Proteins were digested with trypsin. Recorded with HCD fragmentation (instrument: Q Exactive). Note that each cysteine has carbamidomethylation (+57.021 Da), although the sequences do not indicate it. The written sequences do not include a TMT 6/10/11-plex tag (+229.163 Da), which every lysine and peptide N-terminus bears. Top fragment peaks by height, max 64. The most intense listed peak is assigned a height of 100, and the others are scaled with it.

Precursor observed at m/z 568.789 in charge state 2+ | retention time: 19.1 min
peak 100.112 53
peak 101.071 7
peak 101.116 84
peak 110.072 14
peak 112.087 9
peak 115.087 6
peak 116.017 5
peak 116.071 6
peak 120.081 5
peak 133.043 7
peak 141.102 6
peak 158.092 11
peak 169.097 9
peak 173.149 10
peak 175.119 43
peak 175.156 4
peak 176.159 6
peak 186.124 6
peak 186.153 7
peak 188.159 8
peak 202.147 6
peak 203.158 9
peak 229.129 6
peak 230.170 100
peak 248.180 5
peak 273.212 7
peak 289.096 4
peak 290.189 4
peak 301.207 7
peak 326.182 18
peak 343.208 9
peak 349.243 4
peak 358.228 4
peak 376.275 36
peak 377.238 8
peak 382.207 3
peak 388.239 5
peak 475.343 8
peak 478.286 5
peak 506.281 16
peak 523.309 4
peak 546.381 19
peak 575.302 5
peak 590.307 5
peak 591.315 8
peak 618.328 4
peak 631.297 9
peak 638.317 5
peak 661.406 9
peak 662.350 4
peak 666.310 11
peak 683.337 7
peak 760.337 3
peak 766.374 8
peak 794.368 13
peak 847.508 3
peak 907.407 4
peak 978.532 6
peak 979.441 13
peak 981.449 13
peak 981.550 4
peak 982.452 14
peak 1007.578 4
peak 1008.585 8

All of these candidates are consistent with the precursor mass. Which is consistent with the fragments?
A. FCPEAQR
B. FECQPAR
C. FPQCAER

B fits best. Matching the b and y ions to the spectrum gives 3 for A, 8 for B and 3 for C.

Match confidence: 95%
Interpreted peaks: {"y1": 175.119, "y3": 343.208, "y5": 631.297, "y6": 760.337, "b1": 377.238, "b2": 506.281, "b3": 666.310, "b4": 794.368, "y1-NH3": 158.092, "y2-NH3": 229.129, "y3-NH3": 326.182, "a1": 349.243, "a2": 478.286, "a3": 638.317, "a4": 766.374, "imm. Q": 101.071, "imm. R-NH3": 112.087, "imm. F": 120.081, "imm. C(cam)": 133.043, "cleaved tag": 230.170}